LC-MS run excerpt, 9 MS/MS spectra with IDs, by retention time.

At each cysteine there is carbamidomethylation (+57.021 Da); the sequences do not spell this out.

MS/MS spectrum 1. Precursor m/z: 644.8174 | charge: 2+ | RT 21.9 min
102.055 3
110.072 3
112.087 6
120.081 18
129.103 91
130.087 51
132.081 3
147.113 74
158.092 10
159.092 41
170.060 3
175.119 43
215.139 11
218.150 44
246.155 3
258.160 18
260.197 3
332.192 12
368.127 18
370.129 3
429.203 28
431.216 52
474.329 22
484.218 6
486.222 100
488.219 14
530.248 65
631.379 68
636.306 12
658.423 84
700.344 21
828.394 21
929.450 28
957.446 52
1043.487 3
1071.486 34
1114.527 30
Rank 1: WVREEQENAK - very high, 99%
Neutral mass: 1287.620 Da
Assignments:
102.055 3 E immonium
110.072 3 ?
112.087 6 R-17 immonium
120.081 18 ?
129.103 91 y1-18
130.087 51 y1-17
132.081 3 ?
147.113 74 y1
158.092 10 ?
159.092 41 W immonium
170.060 3 ?
175.119 43 ?
215.139 11 ?
218.150 44 y2
246.155 3 ?
258.160 18 a2
260.197 3 ?
332.192 12 y3
368.127 18 ?
370.129 3 ?
429.203 28 ?
431.216 52 ?
474.329 22 ?
484.218 6 ?
486.222 100 ?
488.219 14 ?
530.248 65 ?
631.379 68 ?
636.306 12 prec-17^2
658.423 84 ?
700.344 21 b5
828.394 21 b6
929.450 28 a7
957.446 52 b7
1043.487 3 a8
1071.486 34 b8
1114.527 30 ?

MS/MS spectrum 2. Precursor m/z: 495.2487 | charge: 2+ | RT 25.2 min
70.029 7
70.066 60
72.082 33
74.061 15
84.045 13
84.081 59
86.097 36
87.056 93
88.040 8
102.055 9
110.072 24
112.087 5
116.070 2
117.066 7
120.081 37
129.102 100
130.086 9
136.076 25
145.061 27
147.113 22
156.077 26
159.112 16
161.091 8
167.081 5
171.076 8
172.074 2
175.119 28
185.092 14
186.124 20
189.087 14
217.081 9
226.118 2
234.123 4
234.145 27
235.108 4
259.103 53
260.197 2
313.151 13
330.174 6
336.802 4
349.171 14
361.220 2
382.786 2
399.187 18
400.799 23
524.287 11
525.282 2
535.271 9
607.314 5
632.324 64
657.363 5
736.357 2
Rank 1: SGNVPSVDSK - very high, 99%
Neutral mass: 988.483 Da
Assignments:
70.029 7 ?
70.066 60 P immonium
72.082 33 V immonium
74.061 15 ?
84.045 13 ?
84.081 59 K-17 immonium
86.097 36 ?
87.056 93 N immonium
88.040 8 D immonium
102.055 9 ?
110.072 24 ?
112.087 5 ?
116.070 2 ?
117.066 7 a2
120.081 37 ?
129.102 100 y1-18
130.086 9 y1-17
136.076 25 ?
145.061 27 b2
147.113 22 y1
156.077 26 ?
159.112 16 ?
161.091 8 ?
167.081 5 ?
171.076 8 ?
172.074 2 ?
175.119 28 ?
185.092 14 ?
186.124 20 ?
189.087 14 ?
217.081 9 ?
226.118 2 ?
234.123 4 ?
234.145 27 y2
235.108 4 ?
259.103 53 b3
260.197 2 ?
313.151 13 ?
330.174 6 ?
336.802 4 ?
349.171 14 y3
361.220 2 ?
382.786 2 ?
399.187 18 int. PSVD
400.799 23 ?
524.287 11 ?
525.282 2 ?
535.271 9 y5
607.314 5 ?
632.324 64 y6
657.363 5 ?
736.357 2 ?

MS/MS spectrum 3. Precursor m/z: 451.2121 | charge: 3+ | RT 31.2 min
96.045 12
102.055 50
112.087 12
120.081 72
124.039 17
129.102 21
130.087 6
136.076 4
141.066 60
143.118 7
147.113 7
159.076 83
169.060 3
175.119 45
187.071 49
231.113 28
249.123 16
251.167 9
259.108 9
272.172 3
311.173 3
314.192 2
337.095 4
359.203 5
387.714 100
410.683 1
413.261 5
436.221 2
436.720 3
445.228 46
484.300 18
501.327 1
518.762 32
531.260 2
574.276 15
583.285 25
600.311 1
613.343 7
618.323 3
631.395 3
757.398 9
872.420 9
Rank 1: GEEFDGSEAVRR - very high, 99%
Neutral mass: 1350.614 Da
Assignments:
96.045 12 ?
102.055 50 E immonium
112.087 12 R-17 immonium
120.081 72 F immonium
124.039 17 ?
129.102 21 ?
130.087 6 ?
136.076 4 ?
141.066 60 ?
143.118 7 ?
147.113 7 ?
159.076 83 a2
169.060 3 b2-18
175.119 45 y1
187.071 49 b2
231.113 28 ?
249.123 16 ?
251.167 9 y4^2
259.108 9 ?
272.172 3 ?
311.173 3 ?
314.192 2 y2-17
337.095 4 ?
359.203 5 y6^2
387.714 100 y7^2
410.683 1 ?
413.261 5 y3-17
436.221 2 y8-18^2
436.720 3 y8-17^2
445.228 46 y8^2
484.300 18 y4-17
501.327 1 y4
518.762 32 y9^2
531.260 2 ?
574.276 15 y10-18^2
583.285 25 y10^2
600.311 1 ?
613.343 7 y5-17
618.323 3 ?
631.395 3 ?
757.398 9 y7-17
872.420 9 y8-17

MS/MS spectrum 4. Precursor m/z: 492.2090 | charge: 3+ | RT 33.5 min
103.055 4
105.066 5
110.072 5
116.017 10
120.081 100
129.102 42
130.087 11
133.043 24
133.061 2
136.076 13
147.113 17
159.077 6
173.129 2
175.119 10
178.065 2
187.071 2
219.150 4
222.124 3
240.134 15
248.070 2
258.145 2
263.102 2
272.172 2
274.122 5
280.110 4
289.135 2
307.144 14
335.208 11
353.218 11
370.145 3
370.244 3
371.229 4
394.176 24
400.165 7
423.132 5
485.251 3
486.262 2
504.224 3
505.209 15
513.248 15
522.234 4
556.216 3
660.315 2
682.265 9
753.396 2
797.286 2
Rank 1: EKLCFDCQSCK - very high, 99%
Neutral mass: 1473.605 Da
Assignments:
103.055 4 ?
105.066 5 ?
110.072 5 ?
116.017 10 ?
120.081 100 F immonium
129.102 42 y1-18
130.087 11 y1-17
133.043 24 C(cam) immonium
133.061 2 ?
136.076 13 ?
147.113 17 y1
159.077 6 ?
173.129 2 ?
175.119 10 ?
178.065 2 ?
187.071 2 ?
219.150 4 ?
222.124 3 ?
240.134 15 b2-18
248.070 2 int. SC
258.145 2 b2
263.102 2 int. FD
272.172 2 ?
274.122 5 int. LC
280.110 4 ?
289.135 2 y2-18
307.144 14 y2
335.208 11 ?
353.218 11 b3-18
370.145 3 ?
370.244 3 ?
371.229 4 b3
394.176 24 y3
400.165 7 ?
423.132 5 int. CFD
485.251 3 ?
486.262 2 ?
504.224 3 y4-18
505.209 15 y4-17
513.248 15 b4-18
522.234 4 y4
556.216 3 ?
660.315 2 b5-18
682.265 9 y5
753.396 2 ?
797.286 2 y6

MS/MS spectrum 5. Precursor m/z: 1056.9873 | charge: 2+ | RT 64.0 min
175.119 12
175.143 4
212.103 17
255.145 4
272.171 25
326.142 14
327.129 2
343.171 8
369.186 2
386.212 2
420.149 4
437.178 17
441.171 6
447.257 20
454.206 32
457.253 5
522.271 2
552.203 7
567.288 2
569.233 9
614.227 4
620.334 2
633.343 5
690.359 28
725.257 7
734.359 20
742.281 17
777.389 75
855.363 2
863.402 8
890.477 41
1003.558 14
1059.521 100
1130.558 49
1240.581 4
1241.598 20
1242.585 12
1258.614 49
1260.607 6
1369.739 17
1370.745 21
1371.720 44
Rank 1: [Acetyl]-MDPNNQIQAPVENYANPR - very high, 99%
Neutral mass: 2111.960 Da
Assignments:
175.119 12 y1
175.143 4 ?
212.103 17 int. PN
255.145 4 y2-17
272.171 25 y2
326.142 14 ?
327.129 2 int. DPN
343.171 8 ?
369.186 2 y3-17
386.212 2 y3
420.149 4 ?
437.178 17 ?
441.171 6 int. DPNN
447.257 20 ?
454.206 32 int. PNNQ
457.253 5 y4
522.271 2 ?
552.203 7 ?
567.288 2 int. PNNQI
569.233 9 ?
614.227 4 b5
620.334 2 ?
633.343 5 ?
690.359 28 ?
725.257 7 b6-17
734.359 20 y6
742.281 17 b6
777.389 75 ?
855.363 2 b7
863.402 8 y7
890.477 41 ?
1003.558 14 ?
1059.521 100 y9
1130.558 49 y10
1240.581 4 ?
1241.598 20 y11-17
1242.585 12 ?
1258.614 49 y11
1260.607 6 ?
1369.739 17 ?
1370.745 21 ?
1371.720 44 y12

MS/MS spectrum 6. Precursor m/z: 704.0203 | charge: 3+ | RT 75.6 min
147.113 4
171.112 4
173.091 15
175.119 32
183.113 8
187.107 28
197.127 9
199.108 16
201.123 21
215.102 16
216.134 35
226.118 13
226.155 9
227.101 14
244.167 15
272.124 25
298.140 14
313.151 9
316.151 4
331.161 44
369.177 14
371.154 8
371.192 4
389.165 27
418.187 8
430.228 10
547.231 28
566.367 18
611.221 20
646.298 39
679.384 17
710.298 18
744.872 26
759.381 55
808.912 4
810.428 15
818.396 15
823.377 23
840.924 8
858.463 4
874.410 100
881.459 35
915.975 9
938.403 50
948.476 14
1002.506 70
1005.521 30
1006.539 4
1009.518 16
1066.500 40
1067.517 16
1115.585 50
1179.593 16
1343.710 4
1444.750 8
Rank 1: SKDVTATDILKDLVEM[Oxidation]CR - very high, 99%
Neutral mass: 2109.039 Da
Assignments:
147.113 4 ?
171.112 4 ?
173.091 15 ?
175.119 32 y1
183.113 8 ?
187.107 28 ?
197.127 9 ?
199.108 16 b2-17
201.123 21 ?
215.102 16 ?
216.134 35 b2
226.118 13 ?
226.155 9 ?
227.101 14 ?
244.167 15 ?
272.124 25 ?
298.140 14 int. DVT-18
313.151 9 b3-18
316.151 4 int. DVT
331.161 44 b3
369.177 14 ?
371.154 8 ?
371.192 4 ?
389.165 27 int. TATD
418.187 8 y3-64
430.228 10 b4
547.231 28 y4-64
566.367 18 ?
611.221 20 y4
646.298 39 y5-64
679.384 17 ?
710.298 18 y5
744.872 26 ?
759.381 55 y6-64
808.912 4 y14-64^2
810.428 15 ?
818.396 15 b8
823.377 23 y6
840.924 8 y14^2
858.463 4 ?
874.410 100 y7-64
881.459 35 y15-18^2
915.975 9 ?
938.403 50 y7
948.476 14 ?
1002.506 70 y8-64
1005.521 30 ?
1006.539 4 ?
1009.518 16 ?
1066.500 40 y8
1067.517 16 ?
1115.585 50 y9-64
1179.593 16 y9
1343.710 4 ?
1444.750 8 y12-64

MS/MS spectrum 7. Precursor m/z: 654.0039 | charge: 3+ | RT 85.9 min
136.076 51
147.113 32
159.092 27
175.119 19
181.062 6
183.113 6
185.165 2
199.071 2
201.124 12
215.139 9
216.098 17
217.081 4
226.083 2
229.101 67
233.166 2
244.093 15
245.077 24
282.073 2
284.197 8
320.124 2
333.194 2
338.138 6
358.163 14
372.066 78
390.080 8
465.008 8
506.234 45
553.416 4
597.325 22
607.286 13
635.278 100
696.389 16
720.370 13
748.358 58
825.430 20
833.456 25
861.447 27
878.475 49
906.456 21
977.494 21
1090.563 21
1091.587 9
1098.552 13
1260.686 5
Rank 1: NEDEIVAVIAHELGHWK - high, 90%
Neutral mass: 1958.990 Da
Assignments:
136.076 51 ?
147.113 32 y1
159.092 27 W immonium
175.119 19 ?
181.062 6 ?
183.113 6 ?
185.165 2 ?
199.071 2 ?
201.124 12 ?
215.139 9 ?
216.098 17 a2
217.081 4 ?
226.083 2 b2-18
229.101 67 ?
233.166 2 ?
244.093 15 b2
245.077 24 ?
282.073 2 ?
284.197 8 ?
320.124 2 ?
333.194 2 y2
338.138 6 ?
358.163 14 ?
372.066 78 ?
390.080 8 ?
465.008 8 ?
506.234 45 ?
553.416 4 ?
597.325 22 ?
607.286 13 ?
635.278 100 ?
696.389 16 ?
720.370 13 ?
748.358 58 ?
825.430 20 ?
833.456 25 ?
861.447 27 ?
878.475 49 ?
906.456 21 y7
977.494 21 y8
1090.563 21 ?
1091.587 9 ?
1098.552 13 ?
1260.686 5 y11

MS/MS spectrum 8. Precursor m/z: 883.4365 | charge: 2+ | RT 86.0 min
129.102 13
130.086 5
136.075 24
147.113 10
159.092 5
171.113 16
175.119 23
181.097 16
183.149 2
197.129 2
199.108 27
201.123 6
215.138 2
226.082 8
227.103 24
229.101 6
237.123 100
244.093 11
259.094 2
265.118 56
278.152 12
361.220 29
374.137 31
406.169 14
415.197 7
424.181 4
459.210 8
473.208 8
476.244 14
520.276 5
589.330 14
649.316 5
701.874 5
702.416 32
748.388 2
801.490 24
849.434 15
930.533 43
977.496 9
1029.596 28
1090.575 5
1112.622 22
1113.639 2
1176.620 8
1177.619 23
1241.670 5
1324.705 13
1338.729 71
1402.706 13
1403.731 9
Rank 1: ENPTFSLQTVEEIMK - very high, 99%
Neutral mass: 1764.858 Da
Assignments:
129.102 13 y1-18
130.086 5 y1-17
136.075 24 ?
147.113 10 y1
159.092 5 ?
171.113 16 ?
175.119 23 ?
181.097 16 ?
183.149 2 ?
197.129 2 ?
199.108 27 ?
201.123 6 ?
215.138 2 ?
226.082 8 b2-18
227.103 24 ?
229.101 6 ?
237.123 100 ?
244.093 11 b2
259.094 2 ?
265.118 56 ?
278.152 12 y2
361.220 29 ?
374.137 31 ?
406.169 14 ?
415.197 7 ?
424.181 4 b4-18
459.210 8 ?
473.208 8 ?
476.244 14 ?
520.276 5 y4
589.330 14 ?
649.316 5 y5
701.874 5 ?
702.416 32 ?
748.388 2 y6
801.490 24 ?
849.434 15 y7
930.533 43 ?
977.496 9 y8
1029.596 28 ?
1090.575 5 y9
1112.622 22 ?
1113.639 2 ?
1176.620 8 ?
1177.619 23 y10
1241.670 5 ?
1324.705 13 ?
1338.729 71 ?
1402.706 13 ?
1403.731 9 ?

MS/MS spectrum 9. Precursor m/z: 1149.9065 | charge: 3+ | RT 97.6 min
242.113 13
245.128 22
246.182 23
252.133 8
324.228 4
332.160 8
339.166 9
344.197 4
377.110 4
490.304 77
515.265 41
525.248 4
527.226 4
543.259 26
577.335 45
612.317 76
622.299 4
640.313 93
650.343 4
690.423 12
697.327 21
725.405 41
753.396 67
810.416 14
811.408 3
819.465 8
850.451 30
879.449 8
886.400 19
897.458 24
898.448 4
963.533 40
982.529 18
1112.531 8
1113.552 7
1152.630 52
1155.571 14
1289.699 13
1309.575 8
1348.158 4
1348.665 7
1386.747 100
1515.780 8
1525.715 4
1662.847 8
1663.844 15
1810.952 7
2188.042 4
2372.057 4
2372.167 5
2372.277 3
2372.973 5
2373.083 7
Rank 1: LPPGSMGLPIIGETCDFFEPHGLYEISPFVK - very high, 98%
Neutral mass: 3446.698 Da
Assignments:
242.113 13 int. PGS
245.128 22 int. PF
246.182 23 y2
252.133 8 int. PPG
324.228 4 int. LPI
332.160 8 int. SPF
339.166 9 int. PPGS
344.197 4 int. PFV
377.110 4 int. TCD
490.304 77 y4
515.265 41 ?
525.248 4 ?
527.226 4 int. PPGSMG
543.259 26 int. PGSMGL
577.335 45 y5
612.317 76 a7
622.299 4 b7-18
640.313 93 b7
650.343 4 ?
690.423 12 y6
697.327 21 int. PHGLYE
725.405 41 a8
753.396 67 b8
810.416 14 ?
811.408 3 ?
819.465 8 y7
850.451 30 b9
879.449 8 ?
886.400 19 ?
897.458 24 ?
898.448 4 ?
963.533 40 b10
982.529 18 y8
1112.531 8 ?
1113.552 7 ?
1152.630 52 y10
1155.571 14 ?
1289.699 13 y11
1309.575 8 ?
1348.158 4 y23^2
1348.665 7 y23^2 iso1
1386.747 100 y12
1515.780 8 y13
1525.715 4 ?
1662.847 8 y14
1663.844 15 y14 iso1
1810.952 7 ?
2188.042 4 ?
2372.057 4 y20
2372.167 5 ?
2372.277 3 ?
2372.973 5 ?
2373.083 7 ?

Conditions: Species of origin: Arabidopsis thaliana. The study sought candidate interactors of post-Golgi Rab GTPases in Arabidopsis roots. GFP-tagged RAB-A5c, RAB-A2a and RAB-G3f were pulled down with anti-GFP beads from crosslinked microsomes, with untagged wild-type Col-0 plants as control, about three replicates per line. Interactor lists were ranked by comparing the proteomes. Enzyme used for proteolysis: trypsin. Note that the instrument was Q Exactive.